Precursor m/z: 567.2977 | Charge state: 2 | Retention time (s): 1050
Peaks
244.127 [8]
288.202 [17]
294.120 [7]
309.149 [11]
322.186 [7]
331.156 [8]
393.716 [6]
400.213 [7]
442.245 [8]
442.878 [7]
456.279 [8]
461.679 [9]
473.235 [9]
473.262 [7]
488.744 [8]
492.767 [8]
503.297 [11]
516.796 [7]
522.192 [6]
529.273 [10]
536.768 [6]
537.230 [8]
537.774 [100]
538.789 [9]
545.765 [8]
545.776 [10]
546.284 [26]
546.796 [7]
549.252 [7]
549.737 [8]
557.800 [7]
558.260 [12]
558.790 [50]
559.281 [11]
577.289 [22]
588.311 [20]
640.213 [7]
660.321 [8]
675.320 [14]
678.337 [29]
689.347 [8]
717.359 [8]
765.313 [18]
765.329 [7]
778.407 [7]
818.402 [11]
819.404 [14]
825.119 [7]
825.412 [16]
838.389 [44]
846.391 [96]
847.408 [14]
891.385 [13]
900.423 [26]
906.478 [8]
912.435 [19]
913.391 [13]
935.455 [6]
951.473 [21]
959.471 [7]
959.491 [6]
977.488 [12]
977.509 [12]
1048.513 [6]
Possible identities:
1) (+26.02)-RLYEEEIR	very likely
Theoretical neutral mass: 1132.5877 Da
Error: -6.0 ppm
Intensity explained: 35%
Bond coverage: 7 of 7
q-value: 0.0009
Order not shown by the fragments: none
Ions assigned: 288.202 = y(2); 400.213 = y(3)-NH3; 442.245 = b(3)-NH3; 546.284 = y(4); 558.790 = p-NH3²⁺; 588.311 = b(4); 675.320 = y(5); 717.359 = b(5); 818.402 = a(6); 838.389 = y(6); 846.391 = b(6); 951.473 = y(7); 959.491 = b(7)

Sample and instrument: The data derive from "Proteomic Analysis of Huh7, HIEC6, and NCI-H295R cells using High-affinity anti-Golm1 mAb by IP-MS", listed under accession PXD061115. The sample originates from Homo sapiens. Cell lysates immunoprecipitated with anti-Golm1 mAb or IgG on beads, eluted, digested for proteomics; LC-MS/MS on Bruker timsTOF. Sample conditions: strain: HIEC-6; treatment: control IgG pull-down; extract: immunoprecipitation. The digestion used trypsin. MS/MS acquired on Bruker Daltonics timsTOF series.